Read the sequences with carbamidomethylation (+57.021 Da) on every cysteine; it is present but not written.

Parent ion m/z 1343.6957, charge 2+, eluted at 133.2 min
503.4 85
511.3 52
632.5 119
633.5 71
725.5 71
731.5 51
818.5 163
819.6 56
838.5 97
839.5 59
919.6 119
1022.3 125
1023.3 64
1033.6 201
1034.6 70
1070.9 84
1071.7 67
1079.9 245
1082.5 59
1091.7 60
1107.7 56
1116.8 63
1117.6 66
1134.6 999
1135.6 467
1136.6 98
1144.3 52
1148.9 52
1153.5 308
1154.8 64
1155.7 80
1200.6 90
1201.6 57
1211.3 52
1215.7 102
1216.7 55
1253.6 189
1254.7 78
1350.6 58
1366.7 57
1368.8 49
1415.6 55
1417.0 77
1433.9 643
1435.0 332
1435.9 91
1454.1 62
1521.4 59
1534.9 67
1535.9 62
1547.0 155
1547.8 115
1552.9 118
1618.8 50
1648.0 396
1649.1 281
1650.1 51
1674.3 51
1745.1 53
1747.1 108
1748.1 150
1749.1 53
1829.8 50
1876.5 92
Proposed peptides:
1. FYAFPANEVTLLSVTNTSVEQLSR, probability 99%
PTMs: none
Calculated mass: 2685.3650 Da
Precursor mass error: +4.4 ppm
Share of listed intensity explained: 73%
Cleavages seen: 14 of 23
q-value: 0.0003
From protein: 6-carboxy-5,6,7,8-tetrahydropterin synthase (Bd1864, Q6MLZ0)
Residues: 98-121
Precursor neutral mass: 2685.377 Da
Order not fixed by the main ion series: F1-A3, P5-E8, S13-V14, Q21-R24
Fragment matches: 503.4 = y4, 511.3 = b4-H2O, 632.5 = y5, 731.5 = y6, 818.5 = y7, 819.6 = y7 isotope, 919.6 = y8, 1022.3 = y19-H2O 2+, 1033.6 = y9, 1034.6 = y9 isotope, 1070.9 = y20-H2O 2+, 1079.9 = y20 2+, 1116.8 = y10-H2O, 1117.6 = y10-NH3, 1134.6 = y10, 1135.6 = y10 isotope, 1144.3 = y21-H2O 2+, 1153.5 = y21 2+, 1215.7 = y11-H2O, 1253.6 = b11, 1254.7 = b11 isotope, 1366.7 = b12, 1433.9 = y13, 1435.0 = y13 isotope, 1534.9 = b14-H2O, 1547.0 = y14, 1547.8 = y14 isotope, 1552.9 = b14, 1648.0 = y15, 1649.1 = y15 isotope, 1747.1 = y16

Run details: The sample: organism: Bdellovibrio bacteriovorus; material: cells; extract: sucrose gradient top fraction (soluble cytosolic proteins); method: LTQ Orbitrap Velos, CID, 120 min stepped gradient. The protein sample was treated with trypsin for digestion. Which fragmentation method? CID. Expect fragment mass errors of up to 0.5 m/z.